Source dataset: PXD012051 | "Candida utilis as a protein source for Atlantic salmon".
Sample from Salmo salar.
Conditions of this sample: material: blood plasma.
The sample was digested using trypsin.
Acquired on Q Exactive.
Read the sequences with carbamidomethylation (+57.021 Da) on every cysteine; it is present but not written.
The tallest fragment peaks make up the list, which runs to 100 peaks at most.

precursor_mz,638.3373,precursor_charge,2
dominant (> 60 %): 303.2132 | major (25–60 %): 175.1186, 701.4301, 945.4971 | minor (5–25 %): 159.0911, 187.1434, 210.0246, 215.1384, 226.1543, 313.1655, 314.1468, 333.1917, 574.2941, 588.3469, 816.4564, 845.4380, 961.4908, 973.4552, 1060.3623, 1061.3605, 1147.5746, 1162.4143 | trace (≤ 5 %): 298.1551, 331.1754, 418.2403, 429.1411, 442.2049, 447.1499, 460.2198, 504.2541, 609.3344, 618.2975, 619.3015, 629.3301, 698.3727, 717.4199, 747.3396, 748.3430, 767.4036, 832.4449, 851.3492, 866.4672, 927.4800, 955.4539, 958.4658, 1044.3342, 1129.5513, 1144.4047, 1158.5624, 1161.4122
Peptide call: KW[+15.9949]EDIGLDKR, 90%
Modifications: oxidation on W2
Formula: C56H90N16O18
Explained intensity: 69%
Bonds covered: 8 of 9
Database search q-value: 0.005
Order not shown by the fragments: G6-L7
What each peak is: 159.0911 -> W immonium, 175.1186 -> y1, 303.2132 -> y2, 313.1655 -> b2-H2O, 314.1468 -> b2-NH3, 331.1754 -> b2, 418.2403 -> y3, 429.1411 -> int. W[+15.9949]ED-H2O, 442.2049 -> b3-H2O, 447.1499 -> int. W[+15.9949]ED, 460.2198 -> b3, 574.2941 -> y9++, 588.3469 -> y5, 629.3301 -> precursor-H2O++, 701.4301 -> y6, 816.4564 -> y7, 927.4800 -> y8-H2O, 945.4971 -> y8, 955.4539 -> b8-H2O, 973.4552 -> b8, 1129.5513 -> y9-H2O, 1147.5746 -> y9